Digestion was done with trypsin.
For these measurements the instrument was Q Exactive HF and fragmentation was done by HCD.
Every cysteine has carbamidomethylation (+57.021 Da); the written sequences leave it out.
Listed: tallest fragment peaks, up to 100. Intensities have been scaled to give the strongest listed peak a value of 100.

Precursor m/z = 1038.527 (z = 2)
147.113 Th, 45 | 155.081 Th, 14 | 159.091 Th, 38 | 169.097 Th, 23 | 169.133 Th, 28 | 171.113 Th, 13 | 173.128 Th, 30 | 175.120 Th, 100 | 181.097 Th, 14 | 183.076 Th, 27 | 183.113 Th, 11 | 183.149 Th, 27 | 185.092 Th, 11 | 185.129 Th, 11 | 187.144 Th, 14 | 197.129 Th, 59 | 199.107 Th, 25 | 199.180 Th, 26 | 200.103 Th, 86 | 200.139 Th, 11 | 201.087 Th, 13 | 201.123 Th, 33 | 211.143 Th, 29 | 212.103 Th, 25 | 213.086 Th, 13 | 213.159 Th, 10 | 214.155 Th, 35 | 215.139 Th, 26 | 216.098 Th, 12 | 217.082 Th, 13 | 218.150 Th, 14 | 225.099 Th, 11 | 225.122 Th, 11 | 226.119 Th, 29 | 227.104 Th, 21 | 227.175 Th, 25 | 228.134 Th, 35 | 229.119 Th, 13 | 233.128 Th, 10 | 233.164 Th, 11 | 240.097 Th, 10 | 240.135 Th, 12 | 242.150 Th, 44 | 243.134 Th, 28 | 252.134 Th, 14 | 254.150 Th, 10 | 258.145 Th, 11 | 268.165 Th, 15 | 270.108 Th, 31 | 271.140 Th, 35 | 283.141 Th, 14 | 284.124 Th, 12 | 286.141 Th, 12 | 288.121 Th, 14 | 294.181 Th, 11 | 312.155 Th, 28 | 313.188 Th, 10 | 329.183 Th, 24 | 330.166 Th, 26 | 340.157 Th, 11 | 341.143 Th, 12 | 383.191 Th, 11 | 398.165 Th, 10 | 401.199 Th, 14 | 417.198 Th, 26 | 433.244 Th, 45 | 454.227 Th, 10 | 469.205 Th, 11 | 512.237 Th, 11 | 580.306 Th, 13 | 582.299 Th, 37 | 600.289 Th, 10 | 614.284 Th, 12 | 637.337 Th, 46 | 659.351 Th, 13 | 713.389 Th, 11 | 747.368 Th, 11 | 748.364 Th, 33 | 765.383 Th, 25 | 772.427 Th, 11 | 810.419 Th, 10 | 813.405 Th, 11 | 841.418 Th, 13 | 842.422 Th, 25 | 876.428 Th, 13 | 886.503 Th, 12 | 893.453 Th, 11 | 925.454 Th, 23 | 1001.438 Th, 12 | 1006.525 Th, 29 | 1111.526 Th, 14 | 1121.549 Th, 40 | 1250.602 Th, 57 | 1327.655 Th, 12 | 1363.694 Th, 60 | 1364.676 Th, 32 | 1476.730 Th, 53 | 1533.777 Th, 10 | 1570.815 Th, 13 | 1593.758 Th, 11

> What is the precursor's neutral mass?
In daltons, 2075.039, from (m/z − 1.00728) × 2.

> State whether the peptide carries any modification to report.
Modifications to report: none.

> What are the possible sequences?
- AQASELLLEDLQQGFSQAK	99%

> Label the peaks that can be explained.
  147.113 y1
  183.076 b2-NH3
  200.103 b2
  200.139 y2-H2O
  201.123 y2-NH3
  218.150 y2
  270.108 ASE-H2O internal
  271.140 b3
  288.121 ASE internal
  312.155 SEL-H2O internal
  329.183 y3-NH3
  330.166 SEL internal
  340.157 b4-H2O
  341.143 b4-NH3
  433.244 y4
  469.205 b5-H2O
  580.306 y5
  582.299 b6-H2O
  600.289 b6
  637.337 y6
  713.389 b7
  747.368 y7-H2O
  748.364 y7-NH3
  765.383 y7
  876.428 y8-NH3
  893.453 y8
  1006.525 y9
  1121.549 y10
  1250.602 y11
  1363.694 y12

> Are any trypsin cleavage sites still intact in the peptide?
There are none.

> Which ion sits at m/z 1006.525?
The peak at m/z 1006.525 belongs to y9, i.e. the last 9 residues (LQQGFSQAK), charge 1+.